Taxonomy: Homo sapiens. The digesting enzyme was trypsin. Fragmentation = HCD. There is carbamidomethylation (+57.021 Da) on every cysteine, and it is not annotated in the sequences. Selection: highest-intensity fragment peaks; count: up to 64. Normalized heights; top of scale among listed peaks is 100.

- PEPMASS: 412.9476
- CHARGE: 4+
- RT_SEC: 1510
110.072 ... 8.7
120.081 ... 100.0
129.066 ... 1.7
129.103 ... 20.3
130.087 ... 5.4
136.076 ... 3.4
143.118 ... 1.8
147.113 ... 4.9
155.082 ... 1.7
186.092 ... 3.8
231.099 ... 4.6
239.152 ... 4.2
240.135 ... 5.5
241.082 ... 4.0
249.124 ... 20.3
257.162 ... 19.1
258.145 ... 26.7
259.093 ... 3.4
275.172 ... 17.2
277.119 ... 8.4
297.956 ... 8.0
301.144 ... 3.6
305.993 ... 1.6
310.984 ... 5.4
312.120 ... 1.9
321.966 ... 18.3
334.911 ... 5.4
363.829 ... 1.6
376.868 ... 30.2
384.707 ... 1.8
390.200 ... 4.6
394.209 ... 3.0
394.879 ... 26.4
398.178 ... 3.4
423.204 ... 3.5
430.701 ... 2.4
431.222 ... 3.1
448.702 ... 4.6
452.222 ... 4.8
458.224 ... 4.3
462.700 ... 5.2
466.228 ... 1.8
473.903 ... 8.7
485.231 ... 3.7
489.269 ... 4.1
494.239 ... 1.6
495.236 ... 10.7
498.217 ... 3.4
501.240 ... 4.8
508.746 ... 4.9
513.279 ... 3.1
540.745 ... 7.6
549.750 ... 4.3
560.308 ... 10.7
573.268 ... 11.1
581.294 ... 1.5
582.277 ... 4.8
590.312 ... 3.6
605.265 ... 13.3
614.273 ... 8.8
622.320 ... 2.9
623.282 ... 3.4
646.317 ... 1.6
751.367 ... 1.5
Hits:
1. FEEAM[+15.9949]KEAHAVDQK (almost certain)
PTMs: oxidation on M5
Formula: C70H109N19O25S
Theoretical neutral mass: 1647.7563 Da
Intensity explained: 53%
Bond coverage: 9 of 13
Taxon: Homo sapiens
Labelled peaks:
147.113,y1 +K
275.172,y2 +Q
390.200,y3 +D
489.269,y4 +V
560.308,y5 +A
384.707,y7^2+ +AH
513.279,y9^2+ +KE
458.224,y12^3+ +EAM[+15.9949]
501.240,y13^3+ +E
277.119,b2 +FE
363.829,b9^3+
129.103,y1-H2O
130.087,y1-NH3
257.162,y2-H2O
258.145,y2-NH3
249.124,a2
231.099,int(EE-CO)
241.082,int(EE-H2O)
259.093,int(EE)
423.204,int(HAVD)
110.072,immonium H
120.081,immonium F